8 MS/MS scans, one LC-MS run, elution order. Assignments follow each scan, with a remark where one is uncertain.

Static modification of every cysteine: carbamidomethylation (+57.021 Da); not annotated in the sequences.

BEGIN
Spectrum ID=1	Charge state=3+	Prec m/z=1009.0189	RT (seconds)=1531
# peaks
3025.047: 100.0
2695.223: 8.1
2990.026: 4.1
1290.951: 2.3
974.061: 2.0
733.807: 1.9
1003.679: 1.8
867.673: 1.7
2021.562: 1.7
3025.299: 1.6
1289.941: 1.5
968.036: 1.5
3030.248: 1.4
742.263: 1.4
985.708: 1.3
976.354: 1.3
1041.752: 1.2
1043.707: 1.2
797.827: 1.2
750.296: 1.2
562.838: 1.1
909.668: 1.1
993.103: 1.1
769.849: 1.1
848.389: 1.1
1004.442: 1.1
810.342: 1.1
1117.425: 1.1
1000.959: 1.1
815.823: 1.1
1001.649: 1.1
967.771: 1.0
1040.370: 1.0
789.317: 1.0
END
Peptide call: EGM[Oxidation]NPSY[Phospho]DEYADSDEDQHDAY[Phospho]LER (prob. 10%); alternatively EGM[Oxidation]NPSYDEY[Phospho]ADSDEDQHDAY[Phospho]LER (prob. 10%); alternatively EGM[Oxidation]NPSY[Phospho]DEY[Phospho]ADSDEDQHDAYLER (prob. 10%); alternatively EGM[Oxidation]NPSYDEYADS[Phospho]DEDQHDAY[Phospho]LER (prob. 5%)
Precursor neutral mass: 3024.035 Da
Marked peaks, assuming the first: 976.354 -> precursor-H3PO4+++, 3025.047 -> precursor

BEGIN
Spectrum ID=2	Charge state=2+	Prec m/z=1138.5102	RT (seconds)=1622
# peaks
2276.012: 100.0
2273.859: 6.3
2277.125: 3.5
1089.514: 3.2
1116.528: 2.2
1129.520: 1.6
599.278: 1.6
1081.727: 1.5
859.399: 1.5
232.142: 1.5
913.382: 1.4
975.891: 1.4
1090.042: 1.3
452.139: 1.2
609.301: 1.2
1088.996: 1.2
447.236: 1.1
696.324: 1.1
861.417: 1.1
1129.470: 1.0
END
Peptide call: DQQNLPYGVTPAS[Phospho]PSGHSQGR (prob. 55%); alternatively DQQNLPYGVTPASPS[Phospho]GHSQGR (prob. 30%)
Precursor neutral mass: 2275.006 Da
Marked peaks, assuming the first: 232.142 -> y2 +GR, 447.236 -> y4 +SQ, 599.278 -> b5, 696.324 -> b6 +P, 859.399 -> b7 +Y, 1116.528 -> b10 +GVT, 1089.514 -> precursor-H3PO4++, 1129.520 -> precursor-H2O++, 2276.012 -> precursor

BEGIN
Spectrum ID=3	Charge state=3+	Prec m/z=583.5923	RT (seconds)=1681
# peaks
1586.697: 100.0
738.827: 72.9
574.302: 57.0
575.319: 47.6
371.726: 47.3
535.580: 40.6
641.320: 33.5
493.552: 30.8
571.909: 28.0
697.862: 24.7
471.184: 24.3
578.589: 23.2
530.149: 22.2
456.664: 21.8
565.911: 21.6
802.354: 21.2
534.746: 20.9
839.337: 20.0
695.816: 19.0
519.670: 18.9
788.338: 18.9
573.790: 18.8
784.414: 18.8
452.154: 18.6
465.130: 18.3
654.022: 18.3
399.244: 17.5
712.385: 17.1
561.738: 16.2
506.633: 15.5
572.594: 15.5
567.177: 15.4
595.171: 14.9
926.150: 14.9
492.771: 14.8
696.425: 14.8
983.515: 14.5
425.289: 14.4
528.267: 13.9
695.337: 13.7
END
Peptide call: GSQSY[Phospho]YTVAHAISER (prob. 70%); alternatively GSQSYY[Phospho]TVAHAISER (prob. 15%); alternatively GSQS[Phospho]YYTVAHAISER (prob. 5%)
Precursor neutral mass: 1747.755 Da
Marked peaks, assuming the first: 575.319 -> y5, 712.385 -> y6 +H, 983.515 -> y9 +TVA, 573.790 -> y10++ +Y, 738.827 -> y12++ +SY[Phospho], 695.337 -> y6-NH3, 1586.697 -> y13-H2O

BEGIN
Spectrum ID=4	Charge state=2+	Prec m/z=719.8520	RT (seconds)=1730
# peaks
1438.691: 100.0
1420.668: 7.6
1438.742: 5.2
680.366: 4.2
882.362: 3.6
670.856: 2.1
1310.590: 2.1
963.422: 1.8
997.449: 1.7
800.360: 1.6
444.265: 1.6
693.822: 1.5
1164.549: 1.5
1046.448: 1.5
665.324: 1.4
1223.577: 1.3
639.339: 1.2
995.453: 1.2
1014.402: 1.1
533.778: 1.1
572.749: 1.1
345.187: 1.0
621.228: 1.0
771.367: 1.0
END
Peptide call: KSEVLY[Phospho]YTVEK (prob. 90%)
PTMs: phosphorylation on Y6; Monoisotopic mass: 1437.6793 Da; Error: +7.1 ppm; Bonds covered: 6 of 10; Precursor neutral mass: 1437.689 Da; Residues the ladder does not order: E3-V4, T8-K11
Marked peaks: 639.339 -> y5, 882.362 -> y6 +Y[Phospho], 995.453 -> y7 +L, 1223.577 -> y9 +EV, 1310.590 -> y10 +S, 800.360 -> b6, 963.422 -> b7 +Y, 1046.448 -> b8-H2O, 670.856 -> precursor-H3PO4++, 1438.691 -> precursor

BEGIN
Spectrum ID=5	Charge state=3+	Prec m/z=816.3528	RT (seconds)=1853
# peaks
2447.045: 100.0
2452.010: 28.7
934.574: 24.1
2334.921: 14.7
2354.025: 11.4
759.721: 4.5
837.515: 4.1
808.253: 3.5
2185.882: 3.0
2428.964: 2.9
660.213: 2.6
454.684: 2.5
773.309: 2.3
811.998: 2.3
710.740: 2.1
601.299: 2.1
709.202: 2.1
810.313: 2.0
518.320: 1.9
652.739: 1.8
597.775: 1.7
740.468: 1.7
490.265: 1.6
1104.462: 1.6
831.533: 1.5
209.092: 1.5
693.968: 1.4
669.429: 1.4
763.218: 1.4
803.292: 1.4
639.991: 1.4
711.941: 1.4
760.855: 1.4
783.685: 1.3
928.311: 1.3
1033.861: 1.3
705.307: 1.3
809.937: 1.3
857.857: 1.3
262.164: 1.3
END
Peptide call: [Gln->pyro-Glu]-QPY[Phospho]PSRPPFDNQHSQDLDSR (prob. 50%); alternatively [Gln->pyro-Glu]-QPYPSRPPFDNQHS[Phospho]QDLDSR (prob. 5%)
Precursor neutral mass: 2446.037 Da
Marked peaks, assuming the first: 490.265 -> y4, 209.092 -> b2 +[Gln->pyro-Glu]-QP, 857.857 -> b14++, 2185.882 -> b18, 783.685 -> precursor-H3PO4+++, 2447.045 -> precursor

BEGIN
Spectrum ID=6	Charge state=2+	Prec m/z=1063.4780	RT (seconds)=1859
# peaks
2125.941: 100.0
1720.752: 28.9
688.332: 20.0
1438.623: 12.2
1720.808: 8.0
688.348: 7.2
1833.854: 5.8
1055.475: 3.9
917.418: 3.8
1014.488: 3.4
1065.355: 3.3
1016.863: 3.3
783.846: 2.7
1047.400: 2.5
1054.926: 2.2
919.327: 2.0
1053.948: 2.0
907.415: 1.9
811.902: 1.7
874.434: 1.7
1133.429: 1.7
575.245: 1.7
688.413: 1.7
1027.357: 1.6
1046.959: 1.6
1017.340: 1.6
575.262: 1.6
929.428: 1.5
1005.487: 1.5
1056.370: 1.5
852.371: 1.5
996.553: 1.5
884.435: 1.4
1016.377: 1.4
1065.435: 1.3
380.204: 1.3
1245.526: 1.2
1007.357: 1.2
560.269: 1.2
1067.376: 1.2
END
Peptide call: EYIPGQPPLSQSSDSS[Phospho]PTR (prob. 30%); alternatively EYIPGQPPLSQSSDS[Phospho]SPTR (prob. 10%); alternatively EYIPGQPPLSQSS[Phospho]DSSPTR (prob. 5%); alternatively EYIPGQPPLSQS[Phospho]SDSSPTR (prob. 5%)
Precursor neutral mass: 2124.941 Da
Marked peaks, assuming the first: 1438.623 -> y13, 783.846 -> y14++ +Q, 1720.752 -> y16 +PG, 1833.854 -> y17 +I, 917.418 -> y17++, 560.269 -> b5, 688.332 -> b6 +Q, 811.902 -> y16-H3PO4++, 852.371 -> y16-NH3++, 1014.488 -> precursor-H3PO4++, 2125.941 -> precursor

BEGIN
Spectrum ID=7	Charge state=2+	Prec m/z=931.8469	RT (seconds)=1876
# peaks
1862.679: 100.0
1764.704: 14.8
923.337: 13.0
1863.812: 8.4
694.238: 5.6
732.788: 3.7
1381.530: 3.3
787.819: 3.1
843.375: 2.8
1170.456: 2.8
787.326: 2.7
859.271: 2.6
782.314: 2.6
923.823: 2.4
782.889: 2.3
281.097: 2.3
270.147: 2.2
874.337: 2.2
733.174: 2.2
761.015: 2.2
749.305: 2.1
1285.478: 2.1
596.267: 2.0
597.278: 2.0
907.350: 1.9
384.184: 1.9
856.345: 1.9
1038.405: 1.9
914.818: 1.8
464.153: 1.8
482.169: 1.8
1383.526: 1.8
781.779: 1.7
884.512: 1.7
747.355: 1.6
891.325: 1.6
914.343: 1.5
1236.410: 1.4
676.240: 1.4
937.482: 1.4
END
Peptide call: NSVT[Phospho]PDMMEEMY[Phospho]KK (prob. 90%)
PTMs: phosphorylation on T4 and phosphorylation on Y12; Monoisotopic mass: 1861.6739 Da; Error: +2.9 ppm; Bonds covered: 5 of 13; Precursor neutral mass: 1861.679 Da; Residues the ladder does not order: N1-V3, P5-D6, E9-K14
Marked peaks: 907.350 -> y6, 1038.405 -> y7 +M, 1381.530 -> y10 +PDM, 781.779 -> y11++ +T[Phospho], 482.169 -> b4, 694.238 -> b6 +PD, 732.788 -> y11-H3PO4++, 782.314 -> y12-H3PO4++, 384.184 -> b4-H3PO4, 464.153 -> b4-H2O, 596.267 -> b6-H3PO4, 676.240 -> b6-H2O, 923.337 -> precursor-NH3++, 1862.679 -> precursor

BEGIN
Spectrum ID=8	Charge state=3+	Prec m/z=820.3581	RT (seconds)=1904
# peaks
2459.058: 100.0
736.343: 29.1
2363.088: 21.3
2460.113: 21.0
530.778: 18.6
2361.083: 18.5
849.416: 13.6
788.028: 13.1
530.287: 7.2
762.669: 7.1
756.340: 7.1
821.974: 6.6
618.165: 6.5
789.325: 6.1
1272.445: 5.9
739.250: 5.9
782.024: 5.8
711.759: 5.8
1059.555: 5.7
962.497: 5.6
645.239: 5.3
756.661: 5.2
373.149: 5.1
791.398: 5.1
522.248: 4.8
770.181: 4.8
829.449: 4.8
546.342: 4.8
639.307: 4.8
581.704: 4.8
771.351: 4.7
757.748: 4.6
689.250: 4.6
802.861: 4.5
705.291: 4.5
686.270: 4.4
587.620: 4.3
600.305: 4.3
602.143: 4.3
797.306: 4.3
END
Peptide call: SSKLS[Phospho]DTTEY[Phospho]QPILSSYSHR (prob. 25%); alternatively S[Phospho]SKLSDTTEY[Phospho]QPILSSYSHR (prob. 20%); alternatively SS[Phospho]KLSDTTEY[Phospho]QPILSSYSHR (prob. 20%)
Precursor neutral mass: 2458.052 Da
Marked peaks, assuming the first: 736.343 -> y6, 849.416 -> y7 +L, 962.497 -> y8 +I, 1059.555 -> y9 +P, 530.287 -> y9++, 1272.445 -> b10, 771.351 -> y12-H2O++, 600.305 -> b6-H3PO4, 797.306 -> b13-NH3++, 2459.058 -> precursor

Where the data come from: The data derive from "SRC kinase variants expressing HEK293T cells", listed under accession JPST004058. The sample is from Homo sapiens. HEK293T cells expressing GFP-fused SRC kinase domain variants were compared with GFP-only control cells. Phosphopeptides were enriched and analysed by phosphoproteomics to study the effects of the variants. Sample conditions: strain: HEK293T; material: cell lysate; extract: TiO2 phosphopeptide enrichment. The proteins underwent trypsin digestion.